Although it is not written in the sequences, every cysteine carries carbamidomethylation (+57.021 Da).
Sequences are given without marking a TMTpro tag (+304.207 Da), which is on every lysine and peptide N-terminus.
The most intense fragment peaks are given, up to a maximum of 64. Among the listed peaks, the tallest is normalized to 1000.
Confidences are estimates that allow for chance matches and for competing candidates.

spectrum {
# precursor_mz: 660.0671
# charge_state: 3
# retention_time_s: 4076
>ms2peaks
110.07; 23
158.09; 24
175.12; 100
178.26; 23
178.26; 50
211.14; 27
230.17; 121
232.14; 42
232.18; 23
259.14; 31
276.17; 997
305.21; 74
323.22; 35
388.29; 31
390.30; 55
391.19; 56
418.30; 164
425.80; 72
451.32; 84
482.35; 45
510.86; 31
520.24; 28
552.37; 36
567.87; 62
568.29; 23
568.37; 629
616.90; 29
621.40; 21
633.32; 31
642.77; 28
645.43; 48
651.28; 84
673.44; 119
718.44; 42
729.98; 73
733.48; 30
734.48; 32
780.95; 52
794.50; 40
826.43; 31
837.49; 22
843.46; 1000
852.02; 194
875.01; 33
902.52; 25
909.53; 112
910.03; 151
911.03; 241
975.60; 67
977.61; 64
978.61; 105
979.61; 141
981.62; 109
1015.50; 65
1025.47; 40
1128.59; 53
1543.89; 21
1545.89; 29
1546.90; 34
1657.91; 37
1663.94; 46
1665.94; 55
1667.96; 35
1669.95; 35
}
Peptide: IKLGDPLLEDTR [very strong, 99%]
Elemental formula: C76[13C]14H154N18[15N]4O26; Calculated mass: 1977.1756 Da; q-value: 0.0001; Protein: 4-trimethylaminobutyraldehyde dehydrogenase (Aldh9a1, Q9JLJ2); Position in protein: 315-326; Residues the ladder does not order: none
Peak annotations: {"y7": 843.46, "y2": 276.17, "b5++": 568.37, "b10++": 852.02, "b1": 418.30, "b7++": 673.44, "y1": 175.12, "cleaved tag": 305.21, "b8++": 729.98, "b2++": 425.80, "y9": 1015.50, "y3": 391.19, "a1": 390.30, "y10": 1128.59, "y11++": 780.95, "b3++": 482.35, "int. KLGD": 718.44, "b9++": 794.50, "y5": 633.32, "y7-NH3": 826.43, "b4++": 510.86, "y2-NH3": 259.14, "b6++": 616.90, "y4": 520.24, "int. PL": 211.14, "y1-NH3": 158.09}

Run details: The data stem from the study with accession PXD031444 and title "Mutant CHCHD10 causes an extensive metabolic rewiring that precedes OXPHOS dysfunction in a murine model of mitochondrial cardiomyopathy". Taxon: Mus musculus. Sample conditions: material: heart. The sample was digested using trypsin. Fragmentation: HCD; instrument: Orbitrap Fusion Lumos.